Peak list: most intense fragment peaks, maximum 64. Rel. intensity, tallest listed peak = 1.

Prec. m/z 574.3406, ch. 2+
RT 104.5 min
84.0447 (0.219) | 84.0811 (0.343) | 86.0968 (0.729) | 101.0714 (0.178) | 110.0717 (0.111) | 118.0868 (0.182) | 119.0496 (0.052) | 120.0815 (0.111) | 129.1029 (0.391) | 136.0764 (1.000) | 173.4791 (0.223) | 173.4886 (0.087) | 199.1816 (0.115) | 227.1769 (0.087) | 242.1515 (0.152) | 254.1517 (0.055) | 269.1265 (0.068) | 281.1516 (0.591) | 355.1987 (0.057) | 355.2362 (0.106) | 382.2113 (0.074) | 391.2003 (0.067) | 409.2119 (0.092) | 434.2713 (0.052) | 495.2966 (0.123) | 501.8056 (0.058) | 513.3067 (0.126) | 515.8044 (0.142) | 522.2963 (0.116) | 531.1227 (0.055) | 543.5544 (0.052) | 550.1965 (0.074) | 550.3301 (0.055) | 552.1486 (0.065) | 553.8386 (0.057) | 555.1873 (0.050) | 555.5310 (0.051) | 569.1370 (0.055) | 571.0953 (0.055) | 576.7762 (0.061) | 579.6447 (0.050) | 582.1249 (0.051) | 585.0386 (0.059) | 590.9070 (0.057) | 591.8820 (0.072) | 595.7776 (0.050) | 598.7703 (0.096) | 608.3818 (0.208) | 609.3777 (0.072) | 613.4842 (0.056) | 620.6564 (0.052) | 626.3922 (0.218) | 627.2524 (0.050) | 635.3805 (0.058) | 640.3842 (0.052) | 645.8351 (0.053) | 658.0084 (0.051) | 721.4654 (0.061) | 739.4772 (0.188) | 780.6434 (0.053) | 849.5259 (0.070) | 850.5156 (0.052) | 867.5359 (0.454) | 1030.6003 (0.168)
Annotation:
m/z 84.0447: immonium Q-NH3
m/z 86.0968: immonium L/I
m/z 101.0714: immonium Q
m/z 118.0868: y1
m/z 136.0764: immonium Y
m/z 199.1816: a2
m/z 227.1769: b2
m/z 242.1515: int. LQ
m/z 281.1516: y2
m/z 355.2362: b3
m/z 391.2003: y3-H2O
m/z 409.2119: y3
m/z 495.2966: b5-H2O
m/z 513.3067: b5
m/z 522.2963: y4
m/z 608.3818: b6-H2O
m/z 626.3922: b6
m/z 635.3805: y5
m/z 721.4654: b7-H2O
m/z 739.4772: b7
m/z 849.5259: b8-H2O
m/z 850.5156: b8-NH3
m/z 867.5359: b8
m/z 1030.6003: b9
Peptide: LLQGTILQYV
Estimated confidence: 0.99
Modified residues: none | Monoisotopic mass: 1146.6649 Da | Mass error: +1.6 ppm | Bonds covered: 7 of 9 | Order not fixed by the main ion series: G4-T5

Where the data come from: In terms of species, the sample is from Homo sapiens. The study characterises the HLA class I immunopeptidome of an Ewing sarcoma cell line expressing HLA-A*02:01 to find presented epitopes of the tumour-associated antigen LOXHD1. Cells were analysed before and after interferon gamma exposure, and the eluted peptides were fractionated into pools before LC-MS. Sample details: run type: fraction series; strain: SK-N-MC expressing HLA-A*02:01; material: cells; health: Ewing sarcoma; treatment: interferon gamma; dose: 100 IU/mL; time: 24 h; extract: HLA class I peptides (bb7.2 immunoprecipitation); fraction: 8. The analysis was done without digesting the sample with a protease. Data were collected with HCD fragmentation on Orbitrap Fusion.